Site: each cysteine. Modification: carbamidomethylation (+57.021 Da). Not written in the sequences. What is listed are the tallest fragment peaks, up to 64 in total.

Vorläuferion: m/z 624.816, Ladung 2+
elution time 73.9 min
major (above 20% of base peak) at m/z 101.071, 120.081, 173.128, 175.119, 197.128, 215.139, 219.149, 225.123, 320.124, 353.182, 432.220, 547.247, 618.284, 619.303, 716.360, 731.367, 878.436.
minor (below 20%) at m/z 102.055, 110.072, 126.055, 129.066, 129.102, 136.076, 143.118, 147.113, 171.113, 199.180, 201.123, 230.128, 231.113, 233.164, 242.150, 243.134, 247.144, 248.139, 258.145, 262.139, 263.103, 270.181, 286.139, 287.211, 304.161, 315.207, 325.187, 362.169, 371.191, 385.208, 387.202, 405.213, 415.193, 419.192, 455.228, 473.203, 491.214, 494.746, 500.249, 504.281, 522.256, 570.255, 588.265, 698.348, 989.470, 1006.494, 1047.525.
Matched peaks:
y1 175.12
y2 304.16
y3 432.22
y4 547.25
y5 618.28
y6 731.37
y7 878.44
y8 1006.49
b2 243.13
b3 371.19
y3-NH3 415.19
y8-NH3 989.47
y8-H2O^2 494.75
b2-H2O 225.12
b3-H2O 353.18
b4-H2O 500.25
a1 102.06
a2 215.14
LQ internal 242.15
imm(Q) 101.07
imm(F) 120.08
Matches:
#1 ELQFLADQER [99%]
Modifications: none
Molecular formula: C54H85N15O19
Calculated monoisotopic mass: 1247.6146 Da
Cleavages seen: 8 of 9
Protein match: Pyrroline-5-carboxylate reductase (pycr1b, A0A8C4GR59)
Position in protein: 281-290
Protein's organism: Dicentrarchus labrax
Neutral mass: 1247.617 Da

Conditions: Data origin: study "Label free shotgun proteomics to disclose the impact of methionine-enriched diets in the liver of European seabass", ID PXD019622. The origin of the sample is Dicentrarchus labrax. Sample conditions: material: liver; time: 85 days of feeding. Protein cleavage by trypsin. Which instrument? Q Exactive.